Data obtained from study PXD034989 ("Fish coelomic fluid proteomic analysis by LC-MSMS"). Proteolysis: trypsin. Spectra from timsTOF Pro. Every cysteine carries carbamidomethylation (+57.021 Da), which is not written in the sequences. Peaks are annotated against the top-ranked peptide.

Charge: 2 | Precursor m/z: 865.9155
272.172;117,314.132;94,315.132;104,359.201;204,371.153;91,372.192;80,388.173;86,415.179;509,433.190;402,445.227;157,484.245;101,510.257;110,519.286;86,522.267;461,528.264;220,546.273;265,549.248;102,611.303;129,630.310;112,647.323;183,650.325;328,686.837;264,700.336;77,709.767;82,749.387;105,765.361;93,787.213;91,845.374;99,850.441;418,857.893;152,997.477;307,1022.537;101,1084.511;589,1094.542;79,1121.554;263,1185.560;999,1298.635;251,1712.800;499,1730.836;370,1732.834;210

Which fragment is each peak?
272.172 -> y2, 359.201 -> y3, 522.267 -> y4, 650.325 -> y5, 749.387 -> y6, 850.441 -> y7, 997.477 -> y8, 1084.511 -> y9, 1185.560 -> y10, 1298.635 -> y11, 700.336 -> y12^2+, 433.190 -> b4, 546.273 -> b5, 647.323 -> b6, 1121.554 -> y10-CH4SO, 314.132 -> b3-H2O, 415.179 -> b4-H2O, 528.264 -> b5-H2O, 445.227 -> int. TETI

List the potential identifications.
TTETITSM(ox)TVQYSPR (very strong)

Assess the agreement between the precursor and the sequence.
Compared with the calculated m/z (865.9169), the error amounts to -1.6 ppm.